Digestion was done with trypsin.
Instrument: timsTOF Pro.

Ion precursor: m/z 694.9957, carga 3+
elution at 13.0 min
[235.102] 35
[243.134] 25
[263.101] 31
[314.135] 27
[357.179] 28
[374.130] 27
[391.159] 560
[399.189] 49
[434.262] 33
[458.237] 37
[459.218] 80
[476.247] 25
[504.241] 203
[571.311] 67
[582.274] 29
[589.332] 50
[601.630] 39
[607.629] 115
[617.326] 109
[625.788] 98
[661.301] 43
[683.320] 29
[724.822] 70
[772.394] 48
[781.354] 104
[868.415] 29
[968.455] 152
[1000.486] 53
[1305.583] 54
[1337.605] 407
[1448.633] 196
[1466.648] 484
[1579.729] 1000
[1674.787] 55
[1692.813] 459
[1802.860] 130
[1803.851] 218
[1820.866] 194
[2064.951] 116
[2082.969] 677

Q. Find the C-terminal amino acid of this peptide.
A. Lysine, written K.

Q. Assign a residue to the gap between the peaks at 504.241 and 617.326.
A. The gap amounts to 113.085; the matching residue is leucine or isoleucine (L/I) at residue mass 113.084.

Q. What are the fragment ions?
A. {"243.134": "internal-LE", "263.101": "b2", "357.179": "internal-DQI", "374.130": "b3-NH3", "391.159": "b3", "434.262": "y4", "476.247": "a4", "504.241": "b4", "571.311": "y5", "582.274": "y10(2+)", "589.332": "a5", "607.629": "y16(3+)", "617.326": "b5", "625.788": "y11(2+)", "724.822": "y13-H2O(2+)", "772.394": "y7", "781.354": "y14-H2O(2+)", "868.415": "y8-H2O", "968.455": "y17(2+)", "1000.486": "y9", "1337.605": "y12", "1448.633": "y13-H2O", "1466.648": "y13", "1579.729": "y14", "1674.787": "y15-H2O", "1692.813": "y15", "1802.860": "y16-H2O", "1803.851": "y16-NH3", "1820.866": "y16", "2082.969": "precursor"}

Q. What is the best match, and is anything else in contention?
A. FDQILESSYNNSNHTVSK
Est. probability: 99%